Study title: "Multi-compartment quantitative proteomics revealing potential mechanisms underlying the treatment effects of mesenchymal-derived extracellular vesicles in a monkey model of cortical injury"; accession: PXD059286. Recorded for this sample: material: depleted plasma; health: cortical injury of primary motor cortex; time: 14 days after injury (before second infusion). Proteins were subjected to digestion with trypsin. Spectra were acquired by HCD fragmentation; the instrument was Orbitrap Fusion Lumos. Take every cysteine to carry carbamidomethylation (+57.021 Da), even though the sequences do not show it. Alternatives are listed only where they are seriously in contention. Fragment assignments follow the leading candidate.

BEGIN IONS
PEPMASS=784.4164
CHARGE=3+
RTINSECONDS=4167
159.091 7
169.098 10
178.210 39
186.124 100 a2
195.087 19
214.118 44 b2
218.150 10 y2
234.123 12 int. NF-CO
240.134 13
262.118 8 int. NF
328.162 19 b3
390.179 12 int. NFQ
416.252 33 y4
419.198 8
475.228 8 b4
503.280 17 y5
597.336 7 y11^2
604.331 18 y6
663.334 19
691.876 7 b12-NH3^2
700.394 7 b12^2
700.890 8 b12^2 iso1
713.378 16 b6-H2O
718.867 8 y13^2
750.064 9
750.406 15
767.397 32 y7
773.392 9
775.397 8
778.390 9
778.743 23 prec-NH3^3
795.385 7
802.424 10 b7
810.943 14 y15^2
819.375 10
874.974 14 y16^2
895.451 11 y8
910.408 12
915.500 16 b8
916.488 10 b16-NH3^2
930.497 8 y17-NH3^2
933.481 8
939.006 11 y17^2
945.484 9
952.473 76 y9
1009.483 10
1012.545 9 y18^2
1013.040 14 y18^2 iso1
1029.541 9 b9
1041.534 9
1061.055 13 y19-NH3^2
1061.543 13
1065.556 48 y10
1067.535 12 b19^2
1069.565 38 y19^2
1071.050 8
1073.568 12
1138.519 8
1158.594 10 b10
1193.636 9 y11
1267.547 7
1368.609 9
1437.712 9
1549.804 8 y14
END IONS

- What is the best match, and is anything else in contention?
  NVNFQKAINEKLGQYTSPTAK (very high)

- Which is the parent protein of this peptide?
  Uncharacterized protein (LOC723314, H9H2P7), residues 514 to 534.

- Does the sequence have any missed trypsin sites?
  After K6 and K11; 2 in total.

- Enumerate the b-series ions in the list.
  b2, b3, b4, b7, b8, b9, b10, b12 and b19.